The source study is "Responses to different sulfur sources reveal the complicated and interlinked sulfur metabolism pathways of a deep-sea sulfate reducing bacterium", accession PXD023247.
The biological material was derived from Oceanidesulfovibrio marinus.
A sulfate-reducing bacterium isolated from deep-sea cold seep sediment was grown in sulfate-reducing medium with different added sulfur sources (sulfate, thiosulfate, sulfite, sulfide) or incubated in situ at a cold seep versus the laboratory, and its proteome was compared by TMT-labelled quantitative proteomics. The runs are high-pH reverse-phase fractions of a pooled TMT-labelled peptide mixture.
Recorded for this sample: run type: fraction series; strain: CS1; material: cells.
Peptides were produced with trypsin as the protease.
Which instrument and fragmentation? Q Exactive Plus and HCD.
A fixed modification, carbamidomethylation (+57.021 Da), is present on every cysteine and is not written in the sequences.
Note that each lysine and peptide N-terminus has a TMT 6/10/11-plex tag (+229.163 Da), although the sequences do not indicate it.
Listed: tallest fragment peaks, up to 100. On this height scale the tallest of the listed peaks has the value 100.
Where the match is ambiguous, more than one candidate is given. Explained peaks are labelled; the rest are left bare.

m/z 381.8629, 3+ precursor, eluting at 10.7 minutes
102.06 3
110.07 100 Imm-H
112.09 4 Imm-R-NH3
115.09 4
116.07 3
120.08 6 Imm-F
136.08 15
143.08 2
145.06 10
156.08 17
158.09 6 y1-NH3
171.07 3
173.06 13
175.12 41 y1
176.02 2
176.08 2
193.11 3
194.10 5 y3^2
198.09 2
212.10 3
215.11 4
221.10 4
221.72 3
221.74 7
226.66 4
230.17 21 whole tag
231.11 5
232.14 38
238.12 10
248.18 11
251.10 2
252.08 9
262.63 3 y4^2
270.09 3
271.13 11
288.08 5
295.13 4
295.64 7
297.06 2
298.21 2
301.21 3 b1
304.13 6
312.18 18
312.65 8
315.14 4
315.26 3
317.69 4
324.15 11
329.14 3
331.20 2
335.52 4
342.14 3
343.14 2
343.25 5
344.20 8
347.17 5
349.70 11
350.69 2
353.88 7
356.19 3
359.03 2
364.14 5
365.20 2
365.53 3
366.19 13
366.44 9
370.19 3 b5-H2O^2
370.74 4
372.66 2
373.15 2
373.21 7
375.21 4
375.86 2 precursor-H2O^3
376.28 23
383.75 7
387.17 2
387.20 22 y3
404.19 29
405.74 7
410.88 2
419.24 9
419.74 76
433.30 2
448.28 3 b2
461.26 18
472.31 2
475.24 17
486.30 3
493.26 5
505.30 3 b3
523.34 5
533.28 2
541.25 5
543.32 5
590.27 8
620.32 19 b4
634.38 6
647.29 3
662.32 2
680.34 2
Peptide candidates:
#1 AFGDHPDR - very high, 99%
Intensity explained: 28% | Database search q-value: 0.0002 | Species: Oceanidesulfovibrio marinus | Neutral mass: 1142.567 Da | Order not fixed by the main ion series: P6-D7